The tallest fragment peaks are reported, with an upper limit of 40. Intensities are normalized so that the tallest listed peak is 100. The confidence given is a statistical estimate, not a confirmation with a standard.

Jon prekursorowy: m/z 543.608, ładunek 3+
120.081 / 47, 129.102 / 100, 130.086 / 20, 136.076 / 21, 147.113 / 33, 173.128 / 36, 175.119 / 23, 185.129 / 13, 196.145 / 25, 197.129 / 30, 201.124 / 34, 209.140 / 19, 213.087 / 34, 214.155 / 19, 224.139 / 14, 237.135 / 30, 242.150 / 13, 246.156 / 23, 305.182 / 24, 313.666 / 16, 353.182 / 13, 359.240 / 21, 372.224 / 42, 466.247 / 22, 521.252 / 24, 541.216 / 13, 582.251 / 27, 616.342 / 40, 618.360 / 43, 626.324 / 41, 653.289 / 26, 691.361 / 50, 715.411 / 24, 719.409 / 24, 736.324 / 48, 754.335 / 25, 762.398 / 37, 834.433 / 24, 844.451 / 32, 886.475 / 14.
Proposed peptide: HVTDEATLAGLTDSAK (prob. 99%)
Modifications: none
Molecular formula: C68H113N19O27
Matched intensity: 44%
Backbone bonds with an ion: 9 of 15
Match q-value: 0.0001
Stretches of unproven order: H1-V2, T3-E5, G10-L11, T12-D13, S14-A15
Assignments: 129.10 = y1-H2O, 130.09 = y1-NH3, 147.11 = y1, 201.12 = y2-NH3, 209.14 = a2, 237.14 = b2, 242.15 = LAG internal, 305.18 = y3, 521.25 = y5, 582.25 = b5, 653.29 = b6, 691.36 = y7, 736.32 = b7-H2O, 754.34 = b7, 762.40 = y8

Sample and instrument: Cleavage enzyme: trypsin. Fragmentation was carried out by HCD, with Q Exactive as the instrument.